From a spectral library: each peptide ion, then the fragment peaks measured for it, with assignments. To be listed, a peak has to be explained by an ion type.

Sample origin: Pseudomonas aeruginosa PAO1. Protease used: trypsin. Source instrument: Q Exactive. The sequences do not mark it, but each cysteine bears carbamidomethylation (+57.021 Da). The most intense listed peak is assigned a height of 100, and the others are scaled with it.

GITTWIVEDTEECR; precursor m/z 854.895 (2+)
1) 159.091 [60] (imm. W)
2) 175.119 [14] (y1)
3) 335.146 [17] (y2)
4) 694.284 [34] (y5)
5) 809.305 [23] (y6)
6) 938.347 [47] (y7)
7) 1037.416 [100] (y8)
8) 1150.501 [80] (y9)
9) 1336.590 [25] (y10)
Assignment confidence: 0.99